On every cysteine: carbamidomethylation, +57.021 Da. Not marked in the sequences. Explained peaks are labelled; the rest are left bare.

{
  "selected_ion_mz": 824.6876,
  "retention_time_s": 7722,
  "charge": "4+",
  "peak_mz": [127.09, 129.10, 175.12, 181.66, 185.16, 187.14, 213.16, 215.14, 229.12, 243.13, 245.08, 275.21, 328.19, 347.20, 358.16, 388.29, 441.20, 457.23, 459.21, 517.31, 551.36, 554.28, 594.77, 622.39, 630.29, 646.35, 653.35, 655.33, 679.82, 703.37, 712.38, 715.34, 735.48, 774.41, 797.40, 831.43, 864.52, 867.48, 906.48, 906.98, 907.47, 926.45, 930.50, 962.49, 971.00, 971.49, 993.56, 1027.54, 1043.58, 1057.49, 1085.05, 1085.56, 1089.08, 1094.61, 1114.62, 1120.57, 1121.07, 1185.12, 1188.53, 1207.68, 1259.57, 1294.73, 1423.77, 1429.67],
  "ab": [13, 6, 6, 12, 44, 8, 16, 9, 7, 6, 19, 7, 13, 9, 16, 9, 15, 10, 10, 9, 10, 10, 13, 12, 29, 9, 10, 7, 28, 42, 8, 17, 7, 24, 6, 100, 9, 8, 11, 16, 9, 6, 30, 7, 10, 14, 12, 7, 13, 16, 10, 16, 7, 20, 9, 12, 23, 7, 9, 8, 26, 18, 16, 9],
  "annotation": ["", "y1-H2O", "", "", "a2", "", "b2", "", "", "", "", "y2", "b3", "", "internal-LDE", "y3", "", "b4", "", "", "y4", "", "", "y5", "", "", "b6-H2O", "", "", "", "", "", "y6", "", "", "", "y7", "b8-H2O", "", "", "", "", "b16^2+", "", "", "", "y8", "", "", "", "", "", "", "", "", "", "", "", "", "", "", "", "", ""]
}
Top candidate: VLDELTLTKTDLEM[Oxidation]QIESLNEELAYLKK (90%)
Modified residues: oxidation on M14; Explained intensity: 23%; Bond coverage: 11 of 27; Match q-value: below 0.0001; Observed mass: 3294.721 Da; Order taken from the database: V1-L2, L5-I16, E17-N20
Probably mixed in: GPLTDAEIEMMAVALVGAGEAVATR [z=3] - y1 175.12, y3 347.20, y5 517.31, y6 646.35, y7 703.37, y8 774.41, b8 797.40, y9 831.43, b9 926.45, y11 1043.58, b10 1057.49, b11 1188.53, b12 1259.57, b14 1429.67

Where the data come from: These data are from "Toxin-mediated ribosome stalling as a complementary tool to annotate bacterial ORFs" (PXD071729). The sample was prepared from Mycobacterium tuberculosis H37Rv. Protease used: trypsin. The instrument was Orbitrap Eclipse.